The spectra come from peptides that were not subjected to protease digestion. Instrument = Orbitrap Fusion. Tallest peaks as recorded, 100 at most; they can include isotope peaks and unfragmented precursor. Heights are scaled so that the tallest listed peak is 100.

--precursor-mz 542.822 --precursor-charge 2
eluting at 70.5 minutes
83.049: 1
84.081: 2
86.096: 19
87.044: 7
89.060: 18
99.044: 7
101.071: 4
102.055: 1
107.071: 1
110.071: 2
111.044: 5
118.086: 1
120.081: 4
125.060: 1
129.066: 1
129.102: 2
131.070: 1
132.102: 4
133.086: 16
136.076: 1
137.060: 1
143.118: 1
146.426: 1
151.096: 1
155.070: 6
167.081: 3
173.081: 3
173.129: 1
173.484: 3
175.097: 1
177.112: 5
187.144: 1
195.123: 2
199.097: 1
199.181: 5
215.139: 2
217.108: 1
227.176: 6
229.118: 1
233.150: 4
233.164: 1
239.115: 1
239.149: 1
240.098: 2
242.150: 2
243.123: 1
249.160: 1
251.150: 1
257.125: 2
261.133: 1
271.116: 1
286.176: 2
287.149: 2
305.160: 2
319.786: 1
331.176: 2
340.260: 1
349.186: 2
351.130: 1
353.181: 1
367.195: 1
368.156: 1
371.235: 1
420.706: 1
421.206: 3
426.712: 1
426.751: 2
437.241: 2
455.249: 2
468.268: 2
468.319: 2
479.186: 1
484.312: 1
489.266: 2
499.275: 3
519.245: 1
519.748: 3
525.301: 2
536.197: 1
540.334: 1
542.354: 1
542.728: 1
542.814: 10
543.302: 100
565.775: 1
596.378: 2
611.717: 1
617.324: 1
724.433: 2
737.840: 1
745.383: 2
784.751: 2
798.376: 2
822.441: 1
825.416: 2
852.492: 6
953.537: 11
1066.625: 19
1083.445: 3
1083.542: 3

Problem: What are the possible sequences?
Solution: LLLQQQQTL
Match probability: 99%

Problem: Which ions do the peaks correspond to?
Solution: 132.102 = y1; 233.150 = y2; 489.266 = y4; 617.324 = y5; 745.383 = y6; 227.176 = b2; 340.260 = b3; 468.319 = b4; 596.378 = b5; 724.433 = b6; 852.492 = b7; 953.537 = b8; 215.139 = y2-18; 199.181 = a2; 86.096 = Imm-L/I; 101.071 = Imm-Q

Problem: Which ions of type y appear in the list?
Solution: y1, y2, y4, y5 and y6.